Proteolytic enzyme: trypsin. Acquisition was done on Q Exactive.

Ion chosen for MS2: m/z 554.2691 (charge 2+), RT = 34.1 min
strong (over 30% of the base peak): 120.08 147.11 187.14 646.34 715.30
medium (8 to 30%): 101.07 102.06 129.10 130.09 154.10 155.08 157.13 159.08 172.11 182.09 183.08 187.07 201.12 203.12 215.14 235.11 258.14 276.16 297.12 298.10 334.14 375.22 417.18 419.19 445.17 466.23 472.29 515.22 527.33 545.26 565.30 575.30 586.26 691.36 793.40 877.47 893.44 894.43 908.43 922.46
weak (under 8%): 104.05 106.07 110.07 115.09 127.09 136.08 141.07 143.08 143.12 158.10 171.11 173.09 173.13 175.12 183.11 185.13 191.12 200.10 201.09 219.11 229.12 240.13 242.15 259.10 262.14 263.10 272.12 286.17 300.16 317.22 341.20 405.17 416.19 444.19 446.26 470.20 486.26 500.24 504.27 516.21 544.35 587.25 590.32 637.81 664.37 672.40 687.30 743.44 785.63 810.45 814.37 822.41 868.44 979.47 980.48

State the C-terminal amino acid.
K (lysine).

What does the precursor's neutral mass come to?
1106.524 Da, where the mass equals 2 times (m/z − 1.00728).

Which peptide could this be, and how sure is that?
QADFAAEVEK (0.99)

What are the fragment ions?
| m/z | ion |
|---|---|
| 101.07 | a1 |
| 102.06 | imm. E |
| 115.09 | internal AA-CO |
| 120.08 | imm. F |
| 129.10 | y1-H2O |
| 130.09 | y1-NH3 |
| 143.08 | internal AA |
| 147.11 | y1 |
| 172.11 | a2 |
| 173.09 | internal AE-CO |
| 182.09 | b2-H2O |
| 183.08 | b2-NH3 |
| 191.12 | internal FA-CO |
| 200.10 | b2 |
| 201.09 | internal AE |
| 201.12 | internal EV-CO |
| 219.11 | internal FA |
| 229.12 | internal EV |
| 235.11 | internal DF-CO |
| 258.14 | y2-H2O |
| 263.10 | internal DF |
| 272.12 | internal AAE |
| 276.16 | y2 |
| 297.12 | b3-H2O |
| 298.10 | b3-NH3 |
| 300.16 | internal AEV |
| 334.14 | internal ADF |
| 375.22 | y3 |
| 405.17 | internal ADFA |
| 419.19 | internal FAAE |
| 444.19 | b4-H2O |
| 445.17 | b4-NH3 |
| 486.26 | y4-H2O |
| 504.27 | y4 |
| 515.22 | b5-H2O |
| 516.21 | b5-NH3 |
| 545.26 | p-H2O 2+ |
| 575.30 | y5 |
| 586.26 | b6-H2O |
| 587.25 | b6-NH3 |
| 646.34 | y6 |
| 715.30 | b7-H2O |
| 793.40 | y7 |
| 814.37 | b8-H2O |
| 908.43 | y8 |
| 979.47 | y9 |
Probable second peptide in the scan: DASGNVVGFDK [z=2] - b2 187.07, y2 262.14, y4 466.23, y5 565.30, y6 664.37, y9 922.46